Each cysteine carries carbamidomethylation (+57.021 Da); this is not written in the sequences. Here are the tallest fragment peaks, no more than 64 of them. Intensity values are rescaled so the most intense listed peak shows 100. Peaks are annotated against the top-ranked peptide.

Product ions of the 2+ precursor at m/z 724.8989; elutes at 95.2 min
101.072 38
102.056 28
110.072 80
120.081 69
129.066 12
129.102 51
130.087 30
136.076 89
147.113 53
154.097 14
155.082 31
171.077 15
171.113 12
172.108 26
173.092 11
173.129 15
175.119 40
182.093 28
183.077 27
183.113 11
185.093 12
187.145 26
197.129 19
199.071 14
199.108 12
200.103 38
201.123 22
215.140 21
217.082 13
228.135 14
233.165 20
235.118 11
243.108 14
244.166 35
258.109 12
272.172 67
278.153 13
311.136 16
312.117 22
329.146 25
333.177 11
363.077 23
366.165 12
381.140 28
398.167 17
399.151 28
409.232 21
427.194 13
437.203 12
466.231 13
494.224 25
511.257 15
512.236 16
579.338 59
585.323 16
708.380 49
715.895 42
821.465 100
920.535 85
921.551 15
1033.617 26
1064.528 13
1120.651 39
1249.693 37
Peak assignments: 175.119 -> y1, 272.172 -> y2, 409.232 -> y3, 579.338 -> y5, 708.380 -> y6, 821.465 -> y7, 920.535 -> y8, 1033.617 -> y9, 1120.651 -> y10, 1249.693 -> y11, 200.103 -> b2, 329.146 -> b3, 182.093 -> b2-H2O, 183.077 -> b2-NH3, 311.136 -> b3-H2O, 312.117 -> b3-NH3, 398.167 -> b4-H2O, 399.151 -> b4-NH3, 511.257 -> b5-H2O, 512.236 -> b5-NH3, 101.072 -> a1, 172.108 -> a2, 715.895 -> precursor-H2O^2+, 171.113 -> internal-GL, 173.129 -> internal-SL-CO, 183.113 -> internal-SL-H2O, 199.071 -> internal-ES-H2O, 201.123 -> internal-SL, 217.082 -> internal-ES, 235.118 -> internal-HP, 102.056 -> immonium E, 110.072 -> immonium H
Possible peptides:
  QAESLVLEGLHPR (confidence 99%)
Mods: none; Chemical formula: C63H105N19O20; Calculated monoisotopic mass: 1447.7783 Da; Matched intensity: 59%; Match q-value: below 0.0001; Protein match: T-complex protein 1 subunit zeta (cct-6, P46550); Taxon: Caenorhabditis elegans; Neutral mass: 1447.783 Da

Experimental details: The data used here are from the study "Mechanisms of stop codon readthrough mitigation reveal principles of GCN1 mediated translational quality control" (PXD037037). Organisms in this study: Caenorhabditis elegans and Homo sapiens. Enzymatic digestion was performed using trypsin. Measured on Q Exactive HF (HCD).